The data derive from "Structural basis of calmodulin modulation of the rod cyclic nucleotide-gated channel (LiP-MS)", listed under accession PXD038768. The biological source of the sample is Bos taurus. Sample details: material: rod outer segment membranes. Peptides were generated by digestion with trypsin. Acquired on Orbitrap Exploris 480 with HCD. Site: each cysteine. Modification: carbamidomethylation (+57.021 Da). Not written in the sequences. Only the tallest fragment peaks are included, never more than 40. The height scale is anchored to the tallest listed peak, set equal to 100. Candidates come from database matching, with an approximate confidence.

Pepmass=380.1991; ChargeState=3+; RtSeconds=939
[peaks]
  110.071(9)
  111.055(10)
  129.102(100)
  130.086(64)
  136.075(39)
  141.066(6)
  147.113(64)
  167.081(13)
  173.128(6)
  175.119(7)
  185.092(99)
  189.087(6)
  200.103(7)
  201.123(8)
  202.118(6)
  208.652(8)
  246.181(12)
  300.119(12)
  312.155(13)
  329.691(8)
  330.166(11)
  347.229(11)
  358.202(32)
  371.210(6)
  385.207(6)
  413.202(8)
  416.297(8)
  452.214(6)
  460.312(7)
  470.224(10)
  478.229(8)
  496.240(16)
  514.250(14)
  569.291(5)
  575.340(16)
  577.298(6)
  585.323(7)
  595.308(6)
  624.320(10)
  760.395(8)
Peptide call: SKYNDDIRK
Estimated probability: 90%
Mods: none
Molecular formula: C48H79N15O17
Monoisotopic mass: 1137.5778 Da
Bond coverage: 3 of 8
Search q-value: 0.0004
From protein: Mitochondrial fission 1 protein (FIS1, Q3T0I5)
Residues: 45-53
Assignments:
129.102  y(1)-H2O
130.086  y(1)-NH3
136.075  immonium Y
147.113  y(1)
208.652  y(3)^2
416.297  y(3)
760.395  y(6)